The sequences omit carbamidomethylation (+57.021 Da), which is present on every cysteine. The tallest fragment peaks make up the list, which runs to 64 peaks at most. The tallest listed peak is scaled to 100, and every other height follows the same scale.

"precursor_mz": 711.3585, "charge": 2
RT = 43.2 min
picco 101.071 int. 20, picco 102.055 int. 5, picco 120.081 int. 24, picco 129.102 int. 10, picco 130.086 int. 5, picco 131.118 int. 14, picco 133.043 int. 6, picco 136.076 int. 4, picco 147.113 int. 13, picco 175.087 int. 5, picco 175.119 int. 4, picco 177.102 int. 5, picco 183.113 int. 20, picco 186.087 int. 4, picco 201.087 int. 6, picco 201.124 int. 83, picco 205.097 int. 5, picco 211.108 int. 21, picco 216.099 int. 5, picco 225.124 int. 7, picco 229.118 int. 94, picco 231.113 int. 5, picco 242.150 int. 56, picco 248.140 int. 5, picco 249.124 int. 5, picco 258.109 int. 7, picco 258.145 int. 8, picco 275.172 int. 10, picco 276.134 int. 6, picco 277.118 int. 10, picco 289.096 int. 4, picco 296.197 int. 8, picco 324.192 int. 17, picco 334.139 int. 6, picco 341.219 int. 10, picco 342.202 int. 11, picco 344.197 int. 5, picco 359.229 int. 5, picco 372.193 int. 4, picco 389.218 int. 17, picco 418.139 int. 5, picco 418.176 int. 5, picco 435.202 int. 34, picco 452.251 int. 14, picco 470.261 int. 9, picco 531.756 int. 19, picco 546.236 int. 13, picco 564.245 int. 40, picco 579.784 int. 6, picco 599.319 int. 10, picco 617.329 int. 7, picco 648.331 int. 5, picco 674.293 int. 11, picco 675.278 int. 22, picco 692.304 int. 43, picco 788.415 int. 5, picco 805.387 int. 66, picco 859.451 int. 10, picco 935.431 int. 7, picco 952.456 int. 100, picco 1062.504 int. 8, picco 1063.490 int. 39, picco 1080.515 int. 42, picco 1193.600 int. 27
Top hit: EVIQFLQECQK - secure
Molecular formula: C62H100N16O20S; Calculated mass: 1420.7021 Da; Precursor mass error: +0.3 ppm; Explained intensity: 86%; Bonds covered: 9 of 10; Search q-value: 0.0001; Protein: Sll1273 protein (sll1273, P73541); Residues the ladder does not order: E1-V2
Fragment ions:
* 101.071 = Imm-Q
* 102.055 = a1+
* 120.081 = Imm-F
* 129.102 = y1-H2O+
* 130.086 = y1-NH3+
* 133.043 = Imm-C(cam)
* 147.113 = y1+
* 201.124 = a2+
* 211.108 = b2-H2O+
* 229.118 = b2+
* 242.150 = internal IQ
* 248.140 = internal QF-CO
* 258.109 = internal QE
* 258.145 = y2-NH3+
* 275.172 = y2+
* 276.134 = internal QF
* 289.096 = internal CQ
* 324.192 = b3-H2O+
* 341.219 = internal VIQ
* 342.202 = b3+
* 389.218 = internal IQF
* 418.139 = internal QEC
* 418.176 = y3-NH3+
* 435.202 = y3+
* 452.251 = b4-H2O+
* 470.261 = b4+
* 531.756 = y8-H2O++
* 546.236 = y4-H2O+
* 564.245 = y4+
* 599.319 = b5-H2O+
* 617.329 = b5+
* 674.293 = y5-H2O+
* 675.278 = y5-NH3+
* 692.304 = y5+
* 805.387 = y6+
* 935.431 = y7-NH3+
* 952.456 = y7+
* 1062.504 = y8-H2O+
* 1063.490 = y8-NH3+
* 1080.515 = y8+
* 1193.600 = y9+

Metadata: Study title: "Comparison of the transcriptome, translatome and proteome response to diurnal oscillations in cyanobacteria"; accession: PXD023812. Sample source (organism): Synechocystis sp. PCC 6803 substr. GT-I. Experimental condition: strain: PCC 6803 substrain GT-I; material: cells; medium: BG-11; setting: turbidostat photobioreactor, artificial day-night light regime, 7% CO2. The proteins underwent trypsin digestion. Setup: Q Exactive HF, HCD.